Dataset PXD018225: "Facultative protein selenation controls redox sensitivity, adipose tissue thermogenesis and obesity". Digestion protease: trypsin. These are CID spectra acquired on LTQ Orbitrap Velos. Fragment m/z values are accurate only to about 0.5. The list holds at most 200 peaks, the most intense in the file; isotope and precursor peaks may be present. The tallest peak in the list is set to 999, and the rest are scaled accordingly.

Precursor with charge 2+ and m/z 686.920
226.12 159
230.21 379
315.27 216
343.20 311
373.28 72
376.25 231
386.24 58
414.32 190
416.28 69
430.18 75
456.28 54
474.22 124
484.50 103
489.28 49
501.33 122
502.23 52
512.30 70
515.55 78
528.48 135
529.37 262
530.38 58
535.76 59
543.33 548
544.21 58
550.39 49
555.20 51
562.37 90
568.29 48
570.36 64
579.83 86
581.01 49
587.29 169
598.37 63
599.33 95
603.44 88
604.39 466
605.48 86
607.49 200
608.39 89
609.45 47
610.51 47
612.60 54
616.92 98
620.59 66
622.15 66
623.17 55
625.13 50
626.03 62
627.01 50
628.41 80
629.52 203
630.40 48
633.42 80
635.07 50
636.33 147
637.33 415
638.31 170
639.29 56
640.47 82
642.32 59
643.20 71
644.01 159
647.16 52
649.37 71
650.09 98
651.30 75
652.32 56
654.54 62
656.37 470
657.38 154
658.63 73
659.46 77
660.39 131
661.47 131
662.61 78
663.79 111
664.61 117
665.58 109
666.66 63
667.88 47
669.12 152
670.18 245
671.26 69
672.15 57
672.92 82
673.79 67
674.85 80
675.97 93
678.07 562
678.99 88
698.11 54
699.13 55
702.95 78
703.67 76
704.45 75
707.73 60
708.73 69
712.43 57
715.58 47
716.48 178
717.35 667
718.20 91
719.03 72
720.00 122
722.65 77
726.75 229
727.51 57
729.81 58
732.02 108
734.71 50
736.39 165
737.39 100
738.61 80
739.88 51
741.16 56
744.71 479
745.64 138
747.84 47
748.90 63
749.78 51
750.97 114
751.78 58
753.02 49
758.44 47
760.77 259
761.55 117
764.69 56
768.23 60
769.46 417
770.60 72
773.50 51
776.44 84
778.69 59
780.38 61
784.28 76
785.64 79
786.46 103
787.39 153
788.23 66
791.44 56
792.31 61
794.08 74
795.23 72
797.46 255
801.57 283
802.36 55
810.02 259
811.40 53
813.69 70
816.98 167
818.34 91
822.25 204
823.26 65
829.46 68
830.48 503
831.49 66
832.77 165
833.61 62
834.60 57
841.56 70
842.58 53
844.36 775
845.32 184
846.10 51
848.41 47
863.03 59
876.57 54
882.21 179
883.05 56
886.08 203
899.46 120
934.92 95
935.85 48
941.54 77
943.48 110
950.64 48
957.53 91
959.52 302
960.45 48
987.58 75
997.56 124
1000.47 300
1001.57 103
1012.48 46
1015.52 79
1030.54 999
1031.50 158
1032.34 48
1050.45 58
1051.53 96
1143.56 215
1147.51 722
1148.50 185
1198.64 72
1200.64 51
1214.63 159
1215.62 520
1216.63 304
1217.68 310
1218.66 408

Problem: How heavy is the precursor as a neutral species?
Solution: 1371.825 Da, the result of (m/z minus 1.00728) times 2.

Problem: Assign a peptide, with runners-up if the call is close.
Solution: (tmt)-IAELLC(nem)K(tmt) (prob. 98%)

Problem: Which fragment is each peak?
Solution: 376.25 [y1] | 604.39 [y2] | 717.35 [y3] | 830.48 [y4] | 959.52 [y5] | 1030.54 [y6] | 343.20 [b1] | 414.32 [b2] | 543.33 [b3] | 656.37 [b4] | 769.46 [b5] | 997.56 [b6] | 587.29 [y2-NH3] | 941.54 [y5-H2O] | 315.27 [a1] | 386.24 [a2] | 678.07 [precursor-H2O²⁺] | 544.21 [b3+i] | 605.48 [y2+i] | 657.38 [b4+i] | 718.20 [y3+i] | 770.60 [b5+i] | 831.49 [y4+i] | 960.45 [y5+i] | 1031.50 [y6+i]

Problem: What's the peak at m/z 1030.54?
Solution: m/z 1030.54: y6, the last 6 residues (AELLCK), charge 1+.

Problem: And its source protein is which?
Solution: E3 SUMO-protein ligase RanBP2 (Ranbp2, Q9ERU9), residues 100 to 106.